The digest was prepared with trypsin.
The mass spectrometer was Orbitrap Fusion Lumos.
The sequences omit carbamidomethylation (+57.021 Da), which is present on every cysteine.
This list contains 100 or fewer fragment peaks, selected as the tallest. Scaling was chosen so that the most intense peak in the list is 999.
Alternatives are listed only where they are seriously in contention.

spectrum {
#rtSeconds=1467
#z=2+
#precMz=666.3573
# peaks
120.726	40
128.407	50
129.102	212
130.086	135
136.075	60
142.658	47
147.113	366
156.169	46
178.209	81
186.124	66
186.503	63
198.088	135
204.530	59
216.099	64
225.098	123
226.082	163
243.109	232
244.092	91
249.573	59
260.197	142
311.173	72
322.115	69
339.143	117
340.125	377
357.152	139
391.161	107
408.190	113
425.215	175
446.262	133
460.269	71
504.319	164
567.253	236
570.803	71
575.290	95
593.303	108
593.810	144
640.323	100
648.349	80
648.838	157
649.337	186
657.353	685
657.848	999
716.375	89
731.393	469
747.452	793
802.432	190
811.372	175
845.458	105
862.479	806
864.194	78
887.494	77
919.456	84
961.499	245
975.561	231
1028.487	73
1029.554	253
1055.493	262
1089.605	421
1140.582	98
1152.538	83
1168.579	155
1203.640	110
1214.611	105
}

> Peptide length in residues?
Length: 11 residues.

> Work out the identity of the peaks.
y1+ +K = 147.113; y2+ +L = 260.197; y4+ +PF = 504.319; y6+ +SR = 747.452; y7+ +D = 862.479; y8+ +I = 975.561; y9+ +N = 1089.605; y10+ +N = 1203.640; b2+ +QN = 243.109; b3+ +N = 357.152; b10++ = 593.303; y1-H2O+ = 129.102; y1-NH3+ = 130.086; y7-NH3+ = 845.458; y10-NH3++ = 593.810; b2-H2O+ = 225.098; b2-NH3+ = 226.082; b3-H2O+ = 339.143; b3-NH3+ = 340.125; b5-H2O+ = 567.253; b7-NH3+ = 811.372; b9-NH3+ = 1055.493; b10-NH3+ = 1168.579; p-H2O++ = 657.353; p-NH3++ = 657.848

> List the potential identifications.
QNNIDSRPFLK (0.99)